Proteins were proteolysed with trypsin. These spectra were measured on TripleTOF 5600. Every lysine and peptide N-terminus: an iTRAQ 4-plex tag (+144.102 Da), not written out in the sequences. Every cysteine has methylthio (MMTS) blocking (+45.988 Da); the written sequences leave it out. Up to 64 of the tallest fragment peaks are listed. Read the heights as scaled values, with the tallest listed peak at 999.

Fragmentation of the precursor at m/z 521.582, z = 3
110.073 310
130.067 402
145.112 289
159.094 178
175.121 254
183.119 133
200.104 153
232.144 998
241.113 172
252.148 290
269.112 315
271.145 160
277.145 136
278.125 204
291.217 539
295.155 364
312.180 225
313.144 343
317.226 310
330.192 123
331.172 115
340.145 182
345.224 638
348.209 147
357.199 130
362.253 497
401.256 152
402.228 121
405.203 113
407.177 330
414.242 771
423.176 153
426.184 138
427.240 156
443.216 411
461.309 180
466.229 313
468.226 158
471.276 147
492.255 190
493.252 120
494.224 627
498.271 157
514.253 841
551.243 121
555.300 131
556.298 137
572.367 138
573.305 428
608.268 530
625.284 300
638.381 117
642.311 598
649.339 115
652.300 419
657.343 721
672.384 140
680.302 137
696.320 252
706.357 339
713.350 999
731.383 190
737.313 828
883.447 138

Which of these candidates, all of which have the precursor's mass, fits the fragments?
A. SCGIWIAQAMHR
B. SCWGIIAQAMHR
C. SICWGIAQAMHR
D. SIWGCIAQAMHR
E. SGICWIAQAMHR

C (SICWGIAQAMHR). How many b and y ions does each candidate match? 9 for A, 8 for B, 12 for C, 9 for D and 9 for E.

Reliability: very high
Fragment matches: 110.073 is H immonium | 159.094 is W immonium | 175.121 is y1 | 200.104 is internal AQ | 232.144 is b1 | 295.155 is y2-NH3 | 312.180 is y2 | 313.144 is y5-NH3++ | 317.226 is a2 | 340.145 is internal AMH | 345.224 is b2 | 405.203 is y7-NH3++ | 426.184 is y3-NH3 | 443.216 is y3 | 466.229 is a3 | 494.224 is b3 | 514.253 is y4 | 625.284 is y5-NH3 | 642.311 is y5 | 652.300 is a4 | 680.302 is b4 | 696.320 is y6-NH3 | 713.350 is y6 | 737.313 is b5 | 883.447 is y8